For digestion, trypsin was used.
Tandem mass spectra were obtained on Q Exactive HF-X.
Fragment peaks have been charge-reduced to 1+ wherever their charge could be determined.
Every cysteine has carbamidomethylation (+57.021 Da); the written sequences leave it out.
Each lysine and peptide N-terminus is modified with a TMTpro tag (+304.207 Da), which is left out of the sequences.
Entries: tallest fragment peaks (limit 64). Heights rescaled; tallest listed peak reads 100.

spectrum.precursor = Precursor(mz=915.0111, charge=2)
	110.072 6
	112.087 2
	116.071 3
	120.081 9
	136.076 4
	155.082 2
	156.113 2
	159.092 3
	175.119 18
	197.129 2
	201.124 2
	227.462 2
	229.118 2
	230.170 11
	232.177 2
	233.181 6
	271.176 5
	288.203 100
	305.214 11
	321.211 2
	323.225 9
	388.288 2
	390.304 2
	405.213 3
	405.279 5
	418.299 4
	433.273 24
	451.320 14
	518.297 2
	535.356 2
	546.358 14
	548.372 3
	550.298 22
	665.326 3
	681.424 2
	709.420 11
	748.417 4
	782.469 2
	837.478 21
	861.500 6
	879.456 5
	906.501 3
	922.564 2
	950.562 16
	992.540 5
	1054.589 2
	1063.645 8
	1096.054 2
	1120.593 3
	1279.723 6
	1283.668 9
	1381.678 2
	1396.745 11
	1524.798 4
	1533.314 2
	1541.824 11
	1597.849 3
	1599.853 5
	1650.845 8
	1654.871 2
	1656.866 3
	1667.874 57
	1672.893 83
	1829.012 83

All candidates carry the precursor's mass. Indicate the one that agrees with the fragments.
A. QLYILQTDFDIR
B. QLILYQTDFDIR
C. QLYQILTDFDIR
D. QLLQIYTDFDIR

Answer C: QLYQILTDFDIR. Count of matched b and y ions: 14 for A, 12 for B, 17 for C and 12 for D.

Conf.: 99%
Ions assigned: {"R-NH3 immonium": 112.087, "F immonium": 120.081, "Y immonium": 136.076, "y1": 175.119, "internal-DI-CO": 201.124, "internal-DI": 229.118, "y2-NH3": 271.176, "y2": 288.203, "cleaved tag": 305.214, "internal-LYQ": 405.213, "a1": 405.279, "b1": 433.273, "internal-LYQI": 518.297, "b2": 546.358, "y4": 550.298, "y5": 665.326, "a3": 681.424, "b3": 709.420, "b4": 837.478, "y7": 879.456, "parent-NH3^2+": 906.501, "a5": 922.564, "b5": 950.562, "y8": 992.540, "b6": 1063.645, "y9": 1120.593, "b8": 1279.723, "y10": 1283.668, "y11": 1396.745, "b10-NH3": 1524.798, "b10": 1541.824, "parent": 1829.012}